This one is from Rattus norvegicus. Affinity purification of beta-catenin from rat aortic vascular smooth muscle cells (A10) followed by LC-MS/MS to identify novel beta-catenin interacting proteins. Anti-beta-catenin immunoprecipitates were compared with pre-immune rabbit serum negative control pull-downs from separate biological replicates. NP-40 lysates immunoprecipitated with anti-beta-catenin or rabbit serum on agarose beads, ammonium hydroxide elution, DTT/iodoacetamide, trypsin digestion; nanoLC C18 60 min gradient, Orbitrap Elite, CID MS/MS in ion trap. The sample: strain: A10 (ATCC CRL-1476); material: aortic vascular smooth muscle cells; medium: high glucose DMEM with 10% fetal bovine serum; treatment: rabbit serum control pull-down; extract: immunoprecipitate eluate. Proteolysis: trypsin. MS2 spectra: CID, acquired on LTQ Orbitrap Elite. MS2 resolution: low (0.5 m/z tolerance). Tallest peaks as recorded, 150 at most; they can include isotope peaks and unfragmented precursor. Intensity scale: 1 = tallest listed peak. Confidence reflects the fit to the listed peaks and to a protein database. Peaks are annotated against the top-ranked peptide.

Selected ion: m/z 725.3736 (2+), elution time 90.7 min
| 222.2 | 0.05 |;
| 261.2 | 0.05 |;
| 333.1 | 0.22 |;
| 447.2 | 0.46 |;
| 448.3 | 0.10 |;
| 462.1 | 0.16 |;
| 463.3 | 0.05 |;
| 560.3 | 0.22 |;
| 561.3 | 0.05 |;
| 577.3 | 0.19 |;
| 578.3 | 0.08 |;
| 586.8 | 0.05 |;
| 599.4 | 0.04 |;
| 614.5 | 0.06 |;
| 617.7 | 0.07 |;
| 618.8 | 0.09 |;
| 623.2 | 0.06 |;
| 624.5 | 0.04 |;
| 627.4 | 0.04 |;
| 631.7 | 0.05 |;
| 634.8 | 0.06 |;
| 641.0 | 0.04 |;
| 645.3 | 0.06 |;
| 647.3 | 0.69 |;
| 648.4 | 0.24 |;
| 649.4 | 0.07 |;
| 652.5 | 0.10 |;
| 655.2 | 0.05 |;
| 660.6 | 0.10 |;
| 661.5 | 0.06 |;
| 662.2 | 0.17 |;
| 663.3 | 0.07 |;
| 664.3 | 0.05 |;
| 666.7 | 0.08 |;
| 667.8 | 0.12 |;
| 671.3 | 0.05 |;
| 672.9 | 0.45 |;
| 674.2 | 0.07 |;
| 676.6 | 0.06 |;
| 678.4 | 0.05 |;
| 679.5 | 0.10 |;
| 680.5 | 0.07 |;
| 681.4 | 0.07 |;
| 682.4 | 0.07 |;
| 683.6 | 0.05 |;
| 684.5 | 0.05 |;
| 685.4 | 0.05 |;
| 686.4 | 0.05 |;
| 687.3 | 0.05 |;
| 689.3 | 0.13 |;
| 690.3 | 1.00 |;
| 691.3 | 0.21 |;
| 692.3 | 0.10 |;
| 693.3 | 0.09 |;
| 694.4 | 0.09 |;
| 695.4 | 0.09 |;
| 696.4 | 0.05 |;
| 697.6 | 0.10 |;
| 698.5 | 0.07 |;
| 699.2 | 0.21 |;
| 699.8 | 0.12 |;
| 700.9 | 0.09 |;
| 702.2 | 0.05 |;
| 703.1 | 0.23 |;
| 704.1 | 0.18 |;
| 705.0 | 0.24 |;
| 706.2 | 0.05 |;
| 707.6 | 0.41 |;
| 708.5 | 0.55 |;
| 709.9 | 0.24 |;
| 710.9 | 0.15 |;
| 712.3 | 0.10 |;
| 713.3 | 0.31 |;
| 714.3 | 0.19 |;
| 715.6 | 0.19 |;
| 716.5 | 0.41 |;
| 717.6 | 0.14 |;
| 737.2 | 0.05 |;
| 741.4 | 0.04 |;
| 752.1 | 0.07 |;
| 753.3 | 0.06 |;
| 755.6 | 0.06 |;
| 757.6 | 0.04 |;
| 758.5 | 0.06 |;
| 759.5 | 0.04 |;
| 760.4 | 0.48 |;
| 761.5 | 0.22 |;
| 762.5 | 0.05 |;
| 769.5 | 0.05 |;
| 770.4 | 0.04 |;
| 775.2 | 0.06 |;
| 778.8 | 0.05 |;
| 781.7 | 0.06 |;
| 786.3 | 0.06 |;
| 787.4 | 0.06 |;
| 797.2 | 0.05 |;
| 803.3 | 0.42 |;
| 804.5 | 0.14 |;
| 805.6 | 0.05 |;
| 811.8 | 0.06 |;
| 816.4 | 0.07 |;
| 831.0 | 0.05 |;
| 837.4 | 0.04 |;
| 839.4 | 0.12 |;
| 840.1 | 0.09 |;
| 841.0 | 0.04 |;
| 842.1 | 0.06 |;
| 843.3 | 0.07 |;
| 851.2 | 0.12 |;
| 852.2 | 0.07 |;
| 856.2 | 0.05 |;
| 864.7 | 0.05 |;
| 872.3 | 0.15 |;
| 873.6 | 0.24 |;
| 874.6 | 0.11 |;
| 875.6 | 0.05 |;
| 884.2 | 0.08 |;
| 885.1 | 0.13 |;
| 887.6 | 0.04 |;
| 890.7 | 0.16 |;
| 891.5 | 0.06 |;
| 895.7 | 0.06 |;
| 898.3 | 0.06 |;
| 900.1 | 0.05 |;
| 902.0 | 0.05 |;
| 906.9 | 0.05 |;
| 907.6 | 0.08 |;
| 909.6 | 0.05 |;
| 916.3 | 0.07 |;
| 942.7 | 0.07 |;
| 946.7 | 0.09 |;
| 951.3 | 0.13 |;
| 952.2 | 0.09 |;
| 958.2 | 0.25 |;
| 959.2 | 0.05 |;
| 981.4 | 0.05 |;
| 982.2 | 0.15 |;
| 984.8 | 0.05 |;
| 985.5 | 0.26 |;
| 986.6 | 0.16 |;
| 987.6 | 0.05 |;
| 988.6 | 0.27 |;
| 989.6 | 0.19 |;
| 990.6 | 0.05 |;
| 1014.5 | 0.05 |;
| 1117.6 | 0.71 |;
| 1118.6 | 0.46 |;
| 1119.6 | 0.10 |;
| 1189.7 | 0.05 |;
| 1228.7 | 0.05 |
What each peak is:
mz,ion
261.2,y2 +NK
447.2,y3 +W
647.3,y5 +SI
760.4,y6 +I
873.6,y7 +I
988.6,y8 +D
1117.6,y9 +E
333.1,b2 +[Carbamidomethyl]-FQ
462.1,b3 +E
577.3,b4 +D
690.3,b5 +I
803.3,b6 +I
872.3,b7-H2O
985.5,b8-H2O
560.3,y4 or b4-NH3
716.5,precursor-H2O(2+)
448.3,y3 iso1
463.3,b3 iso1
578.3,b4 iso1
648.4,y5 iso1
691.3,b5 iso1
761.5,y6 iso1
874.6,y7 iso1
986.6,b8-H2O iso1
989.6,y8 iso1
1118.6,y9 iso1
What it could be:
1. [Carbamidomethyl]-FQEDIISIWNK, fairly confident, 90%
Modifications: carbamidomethylation on the N-terminus
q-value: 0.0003